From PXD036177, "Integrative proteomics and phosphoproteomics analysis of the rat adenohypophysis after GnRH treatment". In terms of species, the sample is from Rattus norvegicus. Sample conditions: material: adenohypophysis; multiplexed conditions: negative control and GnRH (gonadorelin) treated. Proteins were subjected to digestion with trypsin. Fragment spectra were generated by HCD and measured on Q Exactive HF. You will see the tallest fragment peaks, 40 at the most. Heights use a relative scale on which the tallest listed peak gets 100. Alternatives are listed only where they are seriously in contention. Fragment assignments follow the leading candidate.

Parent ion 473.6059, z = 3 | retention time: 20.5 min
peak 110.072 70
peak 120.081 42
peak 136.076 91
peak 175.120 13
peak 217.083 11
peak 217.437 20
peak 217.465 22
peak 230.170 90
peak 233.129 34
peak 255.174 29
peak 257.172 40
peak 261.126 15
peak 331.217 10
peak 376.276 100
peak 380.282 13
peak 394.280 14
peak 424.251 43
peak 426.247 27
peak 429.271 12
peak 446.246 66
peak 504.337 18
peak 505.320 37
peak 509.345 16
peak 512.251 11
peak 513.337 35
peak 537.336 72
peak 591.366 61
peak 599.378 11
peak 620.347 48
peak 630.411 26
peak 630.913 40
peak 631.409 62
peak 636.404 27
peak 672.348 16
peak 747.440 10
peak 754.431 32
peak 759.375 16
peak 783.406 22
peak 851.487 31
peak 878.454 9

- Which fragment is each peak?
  {"376.276": "y1+ +K[+229.1629]", "505.320": "y2+ +E", "620.347": "y3+ +D", "783.406": "y4+ +Y", "424.251": "b2+ +[+229.1629]-HG", "537.336": "b3+ +I", "636.404": "b4+ +V", "509.345": "a3+", "110.072": "imm(H)", "136.076": "imm(Y)", "230.170": "whole tag"}

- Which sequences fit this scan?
  [+229.1629]-HGIVYDEK[+229.1629] (0.99)